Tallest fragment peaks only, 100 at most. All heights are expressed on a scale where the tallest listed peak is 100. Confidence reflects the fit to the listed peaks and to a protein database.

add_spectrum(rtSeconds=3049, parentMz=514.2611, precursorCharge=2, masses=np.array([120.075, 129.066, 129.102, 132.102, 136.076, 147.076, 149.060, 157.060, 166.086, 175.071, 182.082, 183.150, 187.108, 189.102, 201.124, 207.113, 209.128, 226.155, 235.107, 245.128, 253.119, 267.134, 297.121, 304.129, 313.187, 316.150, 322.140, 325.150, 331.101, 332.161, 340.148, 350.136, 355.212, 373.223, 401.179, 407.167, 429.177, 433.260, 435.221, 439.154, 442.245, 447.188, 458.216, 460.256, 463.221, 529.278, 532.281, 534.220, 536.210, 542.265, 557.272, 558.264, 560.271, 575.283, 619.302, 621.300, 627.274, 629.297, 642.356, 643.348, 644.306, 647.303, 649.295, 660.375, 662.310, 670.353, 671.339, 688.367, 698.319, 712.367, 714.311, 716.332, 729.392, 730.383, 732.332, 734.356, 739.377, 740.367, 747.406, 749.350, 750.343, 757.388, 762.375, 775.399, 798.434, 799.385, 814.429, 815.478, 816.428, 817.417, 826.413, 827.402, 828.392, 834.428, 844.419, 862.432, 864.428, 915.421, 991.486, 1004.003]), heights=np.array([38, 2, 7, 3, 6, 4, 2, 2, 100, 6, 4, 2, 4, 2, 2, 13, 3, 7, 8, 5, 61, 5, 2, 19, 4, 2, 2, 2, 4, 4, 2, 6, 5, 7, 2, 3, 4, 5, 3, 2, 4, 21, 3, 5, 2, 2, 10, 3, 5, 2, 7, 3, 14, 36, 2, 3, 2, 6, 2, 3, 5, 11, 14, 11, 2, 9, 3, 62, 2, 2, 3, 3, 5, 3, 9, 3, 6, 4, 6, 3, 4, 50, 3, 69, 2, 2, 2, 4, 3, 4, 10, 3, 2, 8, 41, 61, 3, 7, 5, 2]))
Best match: KPFSDLSSF
Assignment confidence: 0.99
Calculated monoisotopic mass: 1026.5022 Da
Error: +5.3 ppm
Backbone bonds with an ion: 7 of 8
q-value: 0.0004
Protein match: Zinc finger protein 226 (ZNF226, Q9NYT6)
Protein's organism: Homo sapiens
Observed mass: 1026.508 Da
Peak labels: 147.08 -> SS-CO internal; 157.06 -> SS-H2O internal; 166.09 -> y1; 175.07 -> SS internal; 201.12 -> LS internal; 209.13 -> b2-NH3; 226.16 -> b2; 235.11 -> y2-H2O; 245.13 -> PF internal; 253.12 -> y2; 316.15 -> SDL internal; 322.14 -> y3-H2O; 332.16 -> PFS internal; 340.15 -> y3; 350.14 -> FSD internal; 355.21 -> b3-H2O; 373.22 -> b3; 435.22 -> y4-H2O; 442.25 -> b4-H2O; 447.19 -> PFSD internal; 460.26 -> b4; 463.22 -> FSDL internal; 557.27 -> b5-H2O; 560.27 -> PFSDL internal; 575.28 -> b5; 647.30 -> PFSDLS internal; 660.38 -> a6; 670.35 -> b6-H2O; 671.34 -> b6-NH3; 688.37 -> b6; 747.41 -> a7; 757.39 -> b7-H2O; 775.40 -> b7; 844.42 -> b8-H2O; 862.43 -> b8

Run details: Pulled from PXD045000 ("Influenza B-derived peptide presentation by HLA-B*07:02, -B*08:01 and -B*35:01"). Biological source: Homo sapiens. Conditions of this sample: strain: C1R.B*35:01; material: B-lymphoblastoid cells; genotype: transfected with HLA-B*35:01; treatment: uninfected; extract: HLA class I peptides immunopurified with W6/32 antibody; fraction: pool 2. No protease step here; the peptides were measured undigested. The instrument used was Q Exactive.